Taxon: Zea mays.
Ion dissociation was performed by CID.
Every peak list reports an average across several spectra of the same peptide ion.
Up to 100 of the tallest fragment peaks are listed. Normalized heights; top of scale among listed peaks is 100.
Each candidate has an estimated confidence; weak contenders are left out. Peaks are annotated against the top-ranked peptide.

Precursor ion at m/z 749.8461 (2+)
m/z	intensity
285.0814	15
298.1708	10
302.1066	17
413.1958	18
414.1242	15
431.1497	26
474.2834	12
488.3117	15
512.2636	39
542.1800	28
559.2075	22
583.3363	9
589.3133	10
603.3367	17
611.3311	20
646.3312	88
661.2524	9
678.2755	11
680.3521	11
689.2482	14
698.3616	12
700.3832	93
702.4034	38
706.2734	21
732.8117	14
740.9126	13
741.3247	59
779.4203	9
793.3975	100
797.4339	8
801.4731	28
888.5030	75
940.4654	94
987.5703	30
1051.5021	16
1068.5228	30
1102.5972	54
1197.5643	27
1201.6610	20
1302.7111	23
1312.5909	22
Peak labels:
  793.40 y7
  940.47 y8
  646.33 y6
  741.32 p-NH3^2
  1068.52 y9
  542.18 b4-NH3
  1197.56 y10
  431.15 b3
  1312.59 y11
  559.21 b4
  706.27 b5
  302.11 b2
  1051.50 y9-NH3
  689.25 b5-NH3
  474.28 y4
  678.28 a5
  589.31 y5
Hits:
* WDEQFFGDDLVK: 99%
Monoisotopic mass: 1497.6776 Da | Matched intensity: 50% | Cleavages seen: 8 of 11 | Order not fixed by the main ion series: D9-K12